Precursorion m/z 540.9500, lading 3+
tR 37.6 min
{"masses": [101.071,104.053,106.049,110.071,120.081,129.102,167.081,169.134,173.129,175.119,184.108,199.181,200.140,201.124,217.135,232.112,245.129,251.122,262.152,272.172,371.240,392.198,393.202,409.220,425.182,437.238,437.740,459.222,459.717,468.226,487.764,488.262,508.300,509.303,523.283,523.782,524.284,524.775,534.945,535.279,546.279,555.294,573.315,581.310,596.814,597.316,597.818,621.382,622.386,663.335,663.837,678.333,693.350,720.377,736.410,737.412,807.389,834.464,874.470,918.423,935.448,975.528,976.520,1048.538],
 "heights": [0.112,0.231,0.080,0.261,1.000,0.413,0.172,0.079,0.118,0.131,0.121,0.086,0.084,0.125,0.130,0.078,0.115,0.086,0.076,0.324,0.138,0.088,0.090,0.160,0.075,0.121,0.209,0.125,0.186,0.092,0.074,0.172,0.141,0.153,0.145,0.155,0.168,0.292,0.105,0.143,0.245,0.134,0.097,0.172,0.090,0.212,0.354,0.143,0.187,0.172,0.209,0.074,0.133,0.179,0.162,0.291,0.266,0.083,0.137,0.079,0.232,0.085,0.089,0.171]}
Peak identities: 175.12 is y(1) +R, 262.15 is y(2) +S, 409.22 is y(3) +F, 546.28 is y(4) +H, 693.35 is y(5) +F, 807.39 is y(6) +N, 935.45 is y(7) +Q, 468.23 is y(7) 2+, 1048.54 is y(8) +L, 524.78 is y(8) 2+, 581.31 is y(9) 2+ +L, 573.32 is b(5), 392.20 is y(3)-NH3, 918.42 is y(7)-NH3, 459.22 is y(7)-H2O 2+, 459.72 is y(7)-NH3 2+, 555.29 is b(5)-H2O, 597.82 is b(10)-H2O 2+, 101.07 is a(1), 232.11 is a(2), 534.95 is precursor-H2O 3+, 535.28 is precursor-NH3 3+, 173.13 is internal SL-CO, 201.12 is internal SL, 104.05 is immonium M, 110.07 is immonium H, 120.08 is immonium F
Suggested sequence: QMSLLLQNFHFSR
Estimated probability: 99%
Lower-ranked matches: n/a
Elemental formula: C73H113N21O19S; Calculated monoisotopic mass: 1619.8242 Da; Share of listed intensity explained: 49%; From protein: Carboxyl-terminal protease (Amuc_1631, B2UM07); Species: Akkermansia muciniphila; Observed mass: 1619.828 Da
Further peaks fit a co-eluting peptide: AKEPFFLMFATHDIHVPR [z=4] - 200.14 is b(2), 272.17 is y(2), 371.24 is y(3), 508.30 is y(4), 621.38 is y(5), 720.38 is b(6), 736.41 is y(6)

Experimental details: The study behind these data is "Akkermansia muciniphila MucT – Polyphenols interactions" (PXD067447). The specimen is from Akkermansia muciniphila ATCC BAA-835. Recorded for this sample: strain: MucT (ATCC BAA-835); material: cells; medium: basal medium; treatment: vehicle control; time: 21 h. Enzymatic digestion was performed using trypsin. Acquisition: HCD on Orbitrap Exploris 480.